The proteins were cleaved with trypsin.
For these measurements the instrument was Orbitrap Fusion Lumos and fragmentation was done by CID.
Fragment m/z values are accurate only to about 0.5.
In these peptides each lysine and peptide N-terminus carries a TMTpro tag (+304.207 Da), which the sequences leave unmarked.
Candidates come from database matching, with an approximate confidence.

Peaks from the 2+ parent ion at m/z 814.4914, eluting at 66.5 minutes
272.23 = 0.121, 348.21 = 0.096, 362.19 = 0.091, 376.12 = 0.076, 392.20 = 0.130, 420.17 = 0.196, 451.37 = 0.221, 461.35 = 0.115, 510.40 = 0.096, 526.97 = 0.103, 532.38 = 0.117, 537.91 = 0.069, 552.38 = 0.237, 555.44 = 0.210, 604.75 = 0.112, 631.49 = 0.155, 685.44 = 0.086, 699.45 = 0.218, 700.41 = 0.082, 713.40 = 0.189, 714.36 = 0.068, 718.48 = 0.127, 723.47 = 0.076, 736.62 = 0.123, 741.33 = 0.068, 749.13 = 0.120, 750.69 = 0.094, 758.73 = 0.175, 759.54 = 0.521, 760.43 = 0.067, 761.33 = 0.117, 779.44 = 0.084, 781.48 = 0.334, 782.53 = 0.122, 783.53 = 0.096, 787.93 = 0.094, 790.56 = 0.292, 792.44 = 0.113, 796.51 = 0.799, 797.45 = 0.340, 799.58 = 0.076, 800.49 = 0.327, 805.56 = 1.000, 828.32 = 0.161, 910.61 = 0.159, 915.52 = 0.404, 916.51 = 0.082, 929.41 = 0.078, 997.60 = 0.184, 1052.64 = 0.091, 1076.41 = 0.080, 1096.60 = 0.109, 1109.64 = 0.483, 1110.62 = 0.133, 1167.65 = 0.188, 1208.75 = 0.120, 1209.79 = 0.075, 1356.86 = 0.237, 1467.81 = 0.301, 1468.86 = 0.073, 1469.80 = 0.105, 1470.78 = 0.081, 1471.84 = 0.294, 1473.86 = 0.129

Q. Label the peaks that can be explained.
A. 805.56 precursor-H2O^2; 796.51 y7-NH3; 797.45 y7-NH3 isotope; 1356.86 b11; 1167.65 y11; 997.60 y9; 910.61 y8; 631.49 b4; 718.48 b5; 272.23 y2; 532.38 b3; 461.35 b2; 1096.60 y10; 362.19 b1

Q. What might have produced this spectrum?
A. GVAVSPIVTVEPR - high, 99%